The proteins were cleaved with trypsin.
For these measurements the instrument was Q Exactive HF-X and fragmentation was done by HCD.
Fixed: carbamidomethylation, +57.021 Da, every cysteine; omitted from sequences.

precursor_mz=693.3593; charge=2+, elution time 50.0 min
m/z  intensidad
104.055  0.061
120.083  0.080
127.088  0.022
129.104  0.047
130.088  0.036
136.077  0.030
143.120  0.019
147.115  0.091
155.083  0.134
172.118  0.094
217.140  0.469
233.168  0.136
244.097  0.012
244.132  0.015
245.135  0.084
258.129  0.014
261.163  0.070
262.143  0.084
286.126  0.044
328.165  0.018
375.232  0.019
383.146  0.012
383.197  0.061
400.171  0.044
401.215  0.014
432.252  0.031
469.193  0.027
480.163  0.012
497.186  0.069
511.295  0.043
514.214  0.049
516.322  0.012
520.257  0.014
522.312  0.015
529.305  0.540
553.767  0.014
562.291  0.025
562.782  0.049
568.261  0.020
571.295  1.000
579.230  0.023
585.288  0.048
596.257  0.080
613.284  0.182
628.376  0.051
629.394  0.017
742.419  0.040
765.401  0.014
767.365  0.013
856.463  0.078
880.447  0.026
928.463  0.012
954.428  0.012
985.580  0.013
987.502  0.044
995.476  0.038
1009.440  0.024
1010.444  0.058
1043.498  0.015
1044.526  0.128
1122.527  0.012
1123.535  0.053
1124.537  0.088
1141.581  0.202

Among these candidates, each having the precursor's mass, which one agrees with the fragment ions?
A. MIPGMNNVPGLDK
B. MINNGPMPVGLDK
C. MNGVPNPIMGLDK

It is A, MIPGMNNVPGLDK. How many b and y ions does each candidate match? 12 for A, 9 for B and 5 for C.

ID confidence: 0.99
What each peak is:
104.055 M immonium
127.088 int(PG-CO)
129.104 y1-H2O+
130.088 y1-NH3+
147.115 y1+
155.083 int(PG)
217.140 a2+
244.132 y2-H2O+
245.135 b2+
262.143 y2+
286.126 int(PGM)
328.165 int(NNV)
375.232 y3+
383.197 int(PGLD)
400.171 int(PGMN)
432.252 y4+
511.295 y5-H2O+
514.214 int(PGMNN)
529.305 y5+
562.291 y11-H2O++
562.782 y11-NH3++
571.295 y11++
613.284 int(PGMNNV)
628.376 y6+
742.419 y7+
856.463 y8+
987.502 y9+
1044.526 y10+
1141.581 y11+